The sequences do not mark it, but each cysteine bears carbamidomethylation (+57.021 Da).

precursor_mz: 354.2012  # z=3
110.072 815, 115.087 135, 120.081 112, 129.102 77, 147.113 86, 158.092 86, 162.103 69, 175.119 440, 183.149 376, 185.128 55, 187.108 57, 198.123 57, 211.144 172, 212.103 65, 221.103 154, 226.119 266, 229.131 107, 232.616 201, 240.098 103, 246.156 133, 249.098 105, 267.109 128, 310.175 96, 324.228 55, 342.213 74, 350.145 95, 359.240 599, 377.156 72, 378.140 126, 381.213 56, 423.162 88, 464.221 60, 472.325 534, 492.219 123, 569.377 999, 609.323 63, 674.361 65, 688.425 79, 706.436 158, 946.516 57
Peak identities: 175.119 y1; 246.156 y2; 359.240 y3; 472.325 y4; 569.377 y5; 706.436 y6; 226.119 b2; 492.219 b4; 158.092 y1-NH3; 229.131 y2-NH3; 342.213 y3-NH3; 946.516 y8-NH3; 198.123 a2; 464.221 a4; 183.149 int. PL-CO; 185.128 int. LA; 211.144 int. PL; 249.098 int. EH-H2O; 267.109 int. EH; 324.228 int. PLL; 110.072 immonium H
Putative IDs:
* PQEHPLLAR	high, 99%
Calculated monoisotopic mass: 1059.5825 Da | Backbone bonds with an ion: 7 of 8 | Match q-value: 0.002 | Peptide ends: one end was not made by the enzyme

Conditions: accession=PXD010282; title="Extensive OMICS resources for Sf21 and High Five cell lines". Species in the dataset: Spodoptera frugiperda and Trichoplusia ni. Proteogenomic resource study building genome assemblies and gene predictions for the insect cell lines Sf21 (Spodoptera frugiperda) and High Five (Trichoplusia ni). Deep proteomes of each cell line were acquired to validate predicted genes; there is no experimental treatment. The sample: strain: Sf21; material: cells; extract: tryptic peptides, high pH reversed-phase prefractionated; method: MaxQuant Andromeda peak list, HCD FTMS. Peptides were generated by digestion with trypsin. Fragments with a clear isotope pattern were recalculated as singly charged ions.